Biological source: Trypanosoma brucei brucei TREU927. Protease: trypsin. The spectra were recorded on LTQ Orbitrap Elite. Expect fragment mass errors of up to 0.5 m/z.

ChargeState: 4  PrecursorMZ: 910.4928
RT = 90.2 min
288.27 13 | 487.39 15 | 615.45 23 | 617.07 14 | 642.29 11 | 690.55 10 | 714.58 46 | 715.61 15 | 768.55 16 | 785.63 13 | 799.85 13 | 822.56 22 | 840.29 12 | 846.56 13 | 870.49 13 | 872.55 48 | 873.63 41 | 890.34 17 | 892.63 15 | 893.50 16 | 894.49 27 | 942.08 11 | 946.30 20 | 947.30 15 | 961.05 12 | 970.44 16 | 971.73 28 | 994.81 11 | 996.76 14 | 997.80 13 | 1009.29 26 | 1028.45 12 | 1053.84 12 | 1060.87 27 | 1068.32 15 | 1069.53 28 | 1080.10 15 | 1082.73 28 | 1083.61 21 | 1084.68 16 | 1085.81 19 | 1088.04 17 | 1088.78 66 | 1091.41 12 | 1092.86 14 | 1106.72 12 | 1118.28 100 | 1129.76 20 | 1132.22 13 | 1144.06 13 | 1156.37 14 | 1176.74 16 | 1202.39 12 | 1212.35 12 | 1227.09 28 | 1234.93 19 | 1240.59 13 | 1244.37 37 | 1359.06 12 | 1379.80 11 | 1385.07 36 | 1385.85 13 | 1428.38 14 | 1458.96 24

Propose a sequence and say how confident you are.
#1 TFQPELLGQAWSVPNKPLLFWGTGVSAVQQALR | 0.99

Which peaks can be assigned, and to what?
y2 (288.27), y4 (487.39), y5 (615.45), y6 (714.58), y7 (785.63), y8 (872.55), y9 (971.73), y11 (1129.76), b10 (1085.81), b19++ (1060.87), y7-NH3 (768.55), y6 13C (715.61)

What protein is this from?
Kinteoplast poly(A) polymerase complex 1 subunit (Tb11.01.7510, Q381K1), residues 683 to 715.

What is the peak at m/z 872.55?
m/z 872.55 is identified as y8, representing the last 8 residues (SAVQQALR), charge 1+.